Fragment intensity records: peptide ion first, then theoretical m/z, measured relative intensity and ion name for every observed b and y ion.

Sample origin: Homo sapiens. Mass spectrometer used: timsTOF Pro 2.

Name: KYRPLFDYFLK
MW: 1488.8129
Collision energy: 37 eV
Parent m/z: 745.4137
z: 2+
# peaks
260.20 871 = y2
407.27 1000 = y3
448.27 812 = b3
570.33 495 = y4
805.47 743 = b6
920.50 743 = b7
1083.56 604 = b8
1230.63 544 = b9
1343.71 257 = b10
1361.73 713 = y10

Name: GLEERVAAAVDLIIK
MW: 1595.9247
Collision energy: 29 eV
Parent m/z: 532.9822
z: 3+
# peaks
373.28 516 = y3
486.36 523 = y4
584.87 647 = y11++
585.30 1000 = b5
601.39 608 = y5
649.40 399 = y12++
684.37 477 = b6
700.46 804 = y6
713.92 935 = y13++
725.92 660 = b14++
755.40 418 = b7
770.46 288 = y14++
771.50 346 = y7
826.44 405 = b8
842.53 301 = y8
897.48 497 = b9
913.57 562 = y9
996.55 379 = b10
1012.64 575 = y10
1111.57 693 = b11

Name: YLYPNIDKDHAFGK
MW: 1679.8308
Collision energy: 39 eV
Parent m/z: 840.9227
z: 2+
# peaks
277.15 590 = b2
351.20 431 = y3
422.24 532 = y4
440.22 271 = b3
559.30 1000 = y5
674.33 356 = y6
764.40 303 = b6
802.42 287 = y7
917.45 516 = y8
1030.53 330 = y9
1241.63 596 = y11
1330.64 213 = b11
1477.71 53 = b12

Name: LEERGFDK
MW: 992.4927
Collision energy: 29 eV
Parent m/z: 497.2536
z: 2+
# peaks
409.21 331 = y3
466.23 360 = y4
585.30 94 = b5
622.33 727 = y5
732.37 291 = b6
751.37 511 = y6
847.39 1000 = b7
880.42 529 = y7

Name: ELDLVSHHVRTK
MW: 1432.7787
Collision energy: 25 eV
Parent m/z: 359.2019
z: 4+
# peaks
320.70 832 = y5++
404.26 692 = y3
432.74 1000 = y7++
482.28 63 = y8++
503.33 294 = y4
570.31 713 = b5
640.39 867 = y5
794.40 539 = b7
864.48 336 = y7
963.55 385 = y8

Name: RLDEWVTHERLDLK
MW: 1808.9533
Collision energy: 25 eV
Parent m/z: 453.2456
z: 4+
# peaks
385.22 630 = b3
455.76 1000 = y7++
506.28 855 = y8++
514.26 619 = b4
555.82 486 = y9++
648.86 486 = y10++
700.34 474 = b5
773.45 347 = y6
799.41 393 = b6
910.51 486 = y7

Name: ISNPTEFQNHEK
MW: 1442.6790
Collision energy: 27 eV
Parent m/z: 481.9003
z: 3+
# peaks
413.21 467 = y3
466.22 335 = y7++
527.26 293 = y4
565.27 1000 = y9++
642.31 95 = b6
655.32 186 = y5
665.80 550 = y11++
802.38 252 = y6
917.44 298 = b8
931.43 393 = y7
1032.47 273 = y8
1129.53 136 = y9

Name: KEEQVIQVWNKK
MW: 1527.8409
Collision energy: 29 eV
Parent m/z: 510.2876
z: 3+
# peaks
258.13 589 = b4++
275.21 331 = y2
387.19 109 = b3
389.25 347 = y3
401.73 363 = y6++
515.25 444 = b4
575.33 811 = y4
614.31 734 = b5
636.36 375 = y10++
674.40 1000 = y5
700.88 395 = y11++
727.40 407 = b6
802.46 452 = y6
855.46 210 = b7
915.54 286 = y7
954.53 242 = b8
1014.61 262 = y8

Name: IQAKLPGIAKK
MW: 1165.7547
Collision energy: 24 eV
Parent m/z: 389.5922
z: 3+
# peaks
242.15 939 = b2
307.21 727 = y6++
313.19 1000 = b3
346.24 430 = y3
363.75 854 = y7++
459.33 721 = y4
516.35 479 = y5
527.34 927 = y10++
554.37 600 = b5
613.40 933 = y6
708.44 394 = b7
726.49 558 = y7
854.58 588 = y8

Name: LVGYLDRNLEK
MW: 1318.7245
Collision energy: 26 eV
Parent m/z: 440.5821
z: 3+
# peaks
387.71 690 = y6++
409.23 465 = b7++
466.25 787 = b8++
503.28 807 = y4
525.78 562 = y8++
554.29 1000 = y9++
603.83 903 = y10++
659.38 774 = y5
774.41 374 = y6
887.49 922 = y7
931.50 606 = b8
1107.58 503 = y9